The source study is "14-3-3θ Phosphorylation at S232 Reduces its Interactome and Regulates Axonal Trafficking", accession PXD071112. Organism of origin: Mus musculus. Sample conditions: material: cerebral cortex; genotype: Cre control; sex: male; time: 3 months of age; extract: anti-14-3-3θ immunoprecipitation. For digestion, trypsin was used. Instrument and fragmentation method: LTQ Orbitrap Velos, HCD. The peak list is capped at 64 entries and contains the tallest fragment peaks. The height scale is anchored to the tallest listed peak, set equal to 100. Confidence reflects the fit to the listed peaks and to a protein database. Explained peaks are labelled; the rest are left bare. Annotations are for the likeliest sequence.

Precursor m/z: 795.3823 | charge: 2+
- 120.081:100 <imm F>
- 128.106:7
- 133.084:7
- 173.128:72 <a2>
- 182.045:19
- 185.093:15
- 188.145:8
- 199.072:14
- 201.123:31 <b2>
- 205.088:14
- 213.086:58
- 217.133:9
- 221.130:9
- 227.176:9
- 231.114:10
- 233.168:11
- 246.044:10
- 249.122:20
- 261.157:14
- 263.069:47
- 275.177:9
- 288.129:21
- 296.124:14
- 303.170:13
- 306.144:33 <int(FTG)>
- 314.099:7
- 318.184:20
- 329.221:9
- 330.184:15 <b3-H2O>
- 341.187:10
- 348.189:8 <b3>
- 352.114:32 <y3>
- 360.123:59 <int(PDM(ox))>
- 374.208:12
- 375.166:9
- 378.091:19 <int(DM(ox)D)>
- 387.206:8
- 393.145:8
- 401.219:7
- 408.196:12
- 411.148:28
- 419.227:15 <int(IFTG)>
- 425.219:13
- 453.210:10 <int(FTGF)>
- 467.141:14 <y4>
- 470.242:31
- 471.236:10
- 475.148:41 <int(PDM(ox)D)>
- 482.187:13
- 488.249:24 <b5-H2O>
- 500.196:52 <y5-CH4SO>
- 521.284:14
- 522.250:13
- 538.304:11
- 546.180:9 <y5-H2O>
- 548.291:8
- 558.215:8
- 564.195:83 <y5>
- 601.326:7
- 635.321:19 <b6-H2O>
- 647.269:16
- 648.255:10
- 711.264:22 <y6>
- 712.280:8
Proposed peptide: SIFTGFLLFPDM(ox)DA
Assignment confidence: leaning, 75%
Other possibilities: other (doubtful, 25%)